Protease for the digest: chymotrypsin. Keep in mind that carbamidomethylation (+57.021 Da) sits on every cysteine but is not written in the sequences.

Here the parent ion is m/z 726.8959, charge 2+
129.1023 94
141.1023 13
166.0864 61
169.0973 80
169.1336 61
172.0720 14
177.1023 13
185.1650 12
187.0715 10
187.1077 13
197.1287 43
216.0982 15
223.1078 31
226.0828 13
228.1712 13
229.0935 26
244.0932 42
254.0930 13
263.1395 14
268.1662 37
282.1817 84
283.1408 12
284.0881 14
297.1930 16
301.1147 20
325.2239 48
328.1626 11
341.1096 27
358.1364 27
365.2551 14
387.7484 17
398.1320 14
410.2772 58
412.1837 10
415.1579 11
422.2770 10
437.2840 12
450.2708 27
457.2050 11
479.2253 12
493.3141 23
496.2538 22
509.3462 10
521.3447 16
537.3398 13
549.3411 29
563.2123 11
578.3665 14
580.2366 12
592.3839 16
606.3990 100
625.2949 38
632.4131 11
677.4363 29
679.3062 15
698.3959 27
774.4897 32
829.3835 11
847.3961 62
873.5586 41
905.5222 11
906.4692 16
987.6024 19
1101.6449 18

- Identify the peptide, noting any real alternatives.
  PVKPALPAVGGNEGF
ID confidence: 0.99

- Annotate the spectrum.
  166.0864 y1+ | 169.1336 a2+ | 197.1287 b2+ | 223.1078 y2+ | 229.0935 int(GGN) | 268.1662 int(PAV) | 282.1817 int(PAL) | 297.1930 int(KPA) | 301.1147 int(GNE) | 325.2239 b3+ | 328.1626 int(VGGN) | 358.1364 int(GGNE) | 387.7484 b8++ | 410.2772 int(KPAL) | 422.2770 b4+ | 437.2840 b9++ | 450.2708 int(PALPA) | 493.3141 b5+ | 496.2538 int(PAVGGN) | 549.3411 int(PALPAV) | 563.2123 y6-NH3+ | 580.2366 y6+ | 606.3990 b6+ | 679.3062 y7+ | 774.4897 b8+ | 829.3835 y9-H2O+ | 847.3961 y9+ | 873.5586 b9+ | 987.6024 b11+ | 1101.6449 b12+

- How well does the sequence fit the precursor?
  Expected m/z 726.8959; deviation 0.0 ppm.